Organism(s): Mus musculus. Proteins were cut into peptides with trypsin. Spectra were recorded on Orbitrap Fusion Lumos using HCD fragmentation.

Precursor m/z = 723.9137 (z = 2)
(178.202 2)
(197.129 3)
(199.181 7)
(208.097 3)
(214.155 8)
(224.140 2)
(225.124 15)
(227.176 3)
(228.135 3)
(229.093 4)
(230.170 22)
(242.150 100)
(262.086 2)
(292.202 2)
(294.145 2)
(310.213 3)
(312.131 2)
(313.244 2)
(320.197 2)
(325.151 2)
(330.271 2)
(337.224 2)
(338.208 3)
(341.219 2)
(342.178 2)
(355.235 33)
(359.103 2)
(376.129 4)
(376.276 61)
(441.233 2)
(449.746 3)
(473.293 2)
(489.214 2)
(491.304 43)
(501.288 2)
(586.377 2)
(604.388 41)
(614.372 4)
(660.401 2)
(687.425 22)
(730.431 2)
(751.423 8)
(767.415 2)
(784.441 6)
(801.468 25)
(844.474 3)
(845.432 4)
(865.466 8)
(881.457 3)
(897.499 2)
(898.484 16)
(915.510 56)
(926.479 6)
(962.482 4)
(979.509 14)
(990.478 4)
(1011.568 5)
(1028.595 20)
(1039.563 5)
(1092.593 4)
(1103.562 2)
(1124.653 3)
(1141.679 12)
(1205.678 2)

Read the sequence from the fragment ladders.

Precursor: m/z 723.9137; charge: 2+; neutral mass: 1445.813 Da.

From a start of water plus a proton (19.018), the y ions read from the C-terminal end:
y1 376.276: +357.258 = K(+229.16)
y2 491.304: +115.028 = D
y3 604.388: +113.084 = L/I
y4 751.423: +147.035 = M(+15.99)
y5 865.466: +114.043 = N
y6 979.509: +114.043 = N
y7 1092.593: +113.084 = L/I
y8 1205.678: +113.085 = L/I
From the end of the y ladder to the whole peptide (MH+): 241.14 = possibly L/I + Q

b series | from N-terminus | start H+ (1.007):
b2 242.150: +241.143 = possibly L/I + Q
b3 355.235: +113.085 = L/I

Sequence with mass gaps: (241.143 Da)LLNNM[+15.9949]LDK[+229.1629]. Read L as L or I.

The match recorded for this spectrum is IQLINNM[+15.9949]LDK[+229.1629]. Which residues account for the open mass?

- IQ: calculated 241.143, observed 241.143
Its calculated mass is 1445.811 Da, and the precursor gives 1445.813.

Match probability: 99%
Fragment matches: 199.181 int. LI-CO; 214.155 a(2); 224.140 b(2)-H2O; 225.124 b(2)-NH3; 227.176 int. LI; 228.135 int. IN; 229.093 int. NN; 230.170 whole tag; 242.150 b(2); 262.086 int. NM[+15.9949]; 337.224 b(3)-H2O; 338.208 b(3)-NH3; 341.219 int. LIN; 342.178 int. INN; 355.235 b(3); 376.129 int. NNM[+15.9949]; 376.276 y(1); 473.293 y(2)-H2O; 489.214 int. INNM[+15.9949]; 491.304 y(2); 586.377 y(3)-H2O; 604.388 y(3); 687.425 y(4)-CH4SO; 751.423 y(4); 801.468 y(5)-CH4SO; 865.466 y(5); 915.510 y(6)-CH4SO; 962.482 y(6)-NH3; 979.509 y(6); 1028.595 y(7)-CH4SO; 1092.593 y(7); 1141.679 y(8)-CH4SO; 1205.678 y(8)